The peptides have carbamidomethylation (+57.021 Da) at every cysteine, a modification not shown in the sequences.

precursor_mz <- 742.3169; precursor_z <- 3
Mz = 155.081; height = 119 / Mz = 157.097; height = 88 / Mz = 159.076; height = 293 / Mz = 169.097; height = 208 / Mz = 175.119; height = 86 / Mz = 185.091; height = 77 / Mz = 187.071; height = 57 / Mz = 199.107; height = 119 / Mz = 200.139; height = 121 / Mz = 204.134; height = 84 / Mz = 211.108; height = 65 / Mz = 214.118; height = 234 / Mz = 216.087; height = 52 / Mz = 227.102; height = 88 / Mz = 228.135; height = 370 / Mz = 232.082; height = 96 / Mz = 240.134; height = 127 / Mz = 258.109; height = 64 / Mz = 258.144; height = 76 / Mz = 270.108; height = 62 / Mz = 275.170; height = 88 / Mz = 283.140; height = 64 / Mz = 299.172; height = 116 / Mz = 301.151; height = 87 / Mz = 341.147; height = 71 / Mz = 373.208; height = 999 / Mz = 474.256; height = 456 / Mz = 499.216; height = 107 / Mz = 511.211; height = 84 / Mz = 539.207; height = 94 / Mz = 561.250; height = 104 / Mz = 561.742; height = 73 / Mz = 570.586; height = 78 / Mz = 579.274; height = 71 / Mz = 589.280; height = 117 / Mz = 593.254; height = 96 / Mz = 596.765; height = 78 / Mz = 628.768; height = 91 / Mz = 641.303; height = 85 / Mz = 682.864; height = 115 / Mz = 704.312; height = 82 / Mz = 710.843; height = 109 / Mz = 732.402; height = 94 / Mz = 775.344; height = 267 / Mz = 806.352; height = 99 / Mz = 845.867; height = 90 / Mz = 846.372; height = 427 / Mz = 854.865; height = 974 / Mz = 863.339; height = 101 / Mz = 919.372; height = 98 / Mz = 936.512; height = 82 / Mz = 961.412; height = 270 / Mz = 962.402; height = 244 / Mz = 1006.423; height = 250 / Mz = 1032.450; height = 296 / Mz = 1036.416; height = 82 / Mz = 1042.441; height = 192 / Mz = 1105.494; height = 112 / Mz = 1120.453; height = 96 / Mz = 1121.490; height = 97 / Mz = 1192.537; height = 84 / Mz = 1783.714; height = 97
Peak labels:
* 373.208 = y3
* 474.256 = y4
* 589.280 = y5
* 704.312 = y6
* 775.344 = y7
* 846.372 = y8
* 961.412 = y9
* 1032.450 = y10
* 1006.423 = y21 2+
* 214.118 = b3
* 301.151 = b4
* 539.207 = b6
* 258.144 = y2-H2O
* 283.140 = b4-H2O
* 511.211 = a6
* 258.109 = internal AAD
Ranked matches: {"AAASSEPGPSSASAADAADDTPEK, carrying a sodium ion in place of a proton (+21.982 Da) at an undetermined site": "90%"}
Protein's organism: Phaeocystis antarctica
Precursor neutral mass: 2223.929 Da

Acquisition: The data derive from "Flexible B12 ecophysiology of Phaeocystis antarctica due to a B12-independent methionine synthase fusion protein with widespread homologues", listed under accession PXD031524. Organism: Phaeocystis antarctica. The protease used was trypsin. Acquired on Q Exactive.